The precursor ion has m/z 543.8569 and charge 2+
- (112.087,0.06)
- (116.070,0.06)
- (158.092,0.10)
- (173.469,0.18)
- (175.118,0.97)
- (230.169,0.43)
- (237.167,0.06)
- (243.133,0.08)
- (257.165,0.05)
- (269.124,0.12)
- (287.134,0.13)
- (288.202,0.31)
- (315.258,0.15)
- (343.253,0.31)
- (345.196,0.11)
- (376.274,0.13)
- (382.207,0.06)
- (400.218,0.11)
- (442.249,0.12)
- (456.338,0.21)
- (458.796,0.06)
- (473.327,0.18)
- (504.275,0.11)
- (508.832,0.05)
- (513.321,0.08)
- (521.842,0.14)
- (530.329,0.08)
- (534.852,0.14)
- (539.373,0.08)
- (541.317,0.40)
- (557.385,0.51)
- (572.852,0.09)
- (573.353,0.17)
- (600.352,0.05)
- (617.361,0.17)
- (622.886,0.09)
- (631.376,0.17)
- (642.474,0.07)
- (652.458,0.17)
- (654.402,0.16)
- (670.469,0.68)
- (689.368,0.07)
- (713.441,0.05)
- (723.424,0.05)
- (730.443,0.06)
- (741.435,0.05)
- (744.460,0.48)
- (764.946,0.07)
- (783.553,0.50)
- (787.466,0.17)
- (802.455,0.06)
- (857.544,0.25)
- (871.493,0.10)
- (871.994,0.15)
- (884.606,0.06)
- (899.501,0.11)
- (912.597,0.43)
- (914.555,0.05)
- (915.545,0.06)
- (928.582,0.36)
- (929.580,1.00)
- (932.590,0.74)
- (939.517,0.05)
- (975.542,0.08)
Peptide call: [TMT6plex]-LLTILER - low, 50%; or [TMT6plex]-LITLLER - low, 50%
Measured neutral mass: 1085.699 Da
What each peak is for the first candidate:
m/z 175.118: y1 +R
m/z 530.329: y4 +ILE
m/z 631.376: y5 +T
m/z 744.460: y6 +L
m/z 343.253: b1 +[TMT6plex]-L
m/z 456.338: b2 +L
m/z 557.385: b3 +T
m/z 670.469: b4 +I
m/z 783.553: b5 +L
m/z 912.597: b6 +E
m/z 158.092: y1-17
m/z 287.134: y2-17
m/z 400.218: y3-17
m/z 539.373: b3-18
m/z 652.458: b4-18
m/z 315.258: a1
m/z 642.474: a4
m/z 884.606: a6
m/z 534.852: prec-18(2+)
m/z 243.133: int(LE)
m/z 112.087: immonium R-17
m/z 230.169: intact tag
Probably mixed in: [TMT6plex]-DPVLSTGLLTDLR, 3+, precursor 543.65. Ions: y2 288.202, b2 442.249, y4 504.275, b3 541.317, y5 617.361, b4 654.402, y6 730.443, b5 741.435, y7 787.466, b7 899.501, y9 975.542

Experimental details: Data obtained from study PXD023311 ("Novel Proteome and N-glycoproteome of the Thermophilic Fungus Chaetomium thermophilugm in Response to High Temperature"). The sample analysed here came from Thermochaetoides thermophila. The peptides come from proteins digested with trypsin. Acquisition details: instrument Q Exactive Plus, fragmentation HCD.